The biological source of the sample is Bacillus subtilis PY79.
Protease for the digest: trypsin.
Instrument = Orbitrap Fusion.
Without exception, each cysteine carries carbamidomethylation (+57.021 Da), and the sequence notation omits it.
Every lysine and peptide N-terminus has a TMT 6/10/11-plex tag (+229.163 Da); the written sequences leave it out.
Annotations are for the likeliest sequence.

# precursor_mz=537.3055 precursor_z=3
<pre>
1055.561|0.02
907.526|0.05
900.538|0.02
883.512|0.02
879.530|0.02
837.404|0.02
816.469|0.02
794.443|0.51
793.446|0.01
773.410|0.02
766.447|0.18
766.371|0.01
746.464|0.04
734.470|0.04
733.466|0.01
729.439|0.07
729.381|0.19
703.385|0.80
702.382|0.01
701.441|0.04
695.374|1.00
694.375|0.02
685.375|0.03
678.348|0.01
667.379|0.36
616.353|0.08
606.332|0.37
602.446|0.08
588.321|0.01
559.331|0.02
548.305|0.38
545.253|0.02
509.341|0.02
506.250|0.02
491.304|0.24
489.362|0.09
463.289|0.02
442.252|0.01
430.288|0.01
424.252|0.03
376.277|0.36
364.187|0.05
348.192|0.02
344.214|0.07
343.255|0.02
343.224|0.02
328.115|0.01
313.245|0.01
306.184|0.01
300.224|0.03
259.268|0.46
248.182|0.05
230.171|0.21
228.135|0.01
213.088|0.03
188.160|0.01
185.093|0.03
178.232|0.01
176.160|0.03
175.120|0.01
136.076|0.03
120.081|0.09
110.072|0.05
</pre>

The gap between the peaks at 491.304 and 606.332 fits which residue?
It works out to 115.028, which fits aspartate (D) (residue mass 115.027).

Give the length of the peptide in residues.
The peptide is 10 residues long.

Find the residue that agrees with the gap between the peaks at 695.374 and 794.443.
Subtraction gives 99.069, which matches the residue mass of valine (V) (99.068).

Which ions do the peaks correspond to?
376.28: y1 +K, 491.30: y2 +D, 606.33: y3 +D, 703.39: y4 +P, 816.47: y5 +I, 344.21: b1 +N, 548.31: b3 +FG, 695.37: b4 +F, 794.44: b5 +V, 907.53: b6 +I, 588.32: y3-H2O, 685.38: y4-H2O, 678.35: b4-NH3, 463.29: a2, 667.38: a4, 766.45: a5, 879.53: a6, 185.09: internal PD-CO, 213.09: internal PD, 328.12: internal PDD, 120.08: Imm-F, 230.17: cleaved tag

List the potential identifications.
NFGFVIPDDK
P(correct): 0.99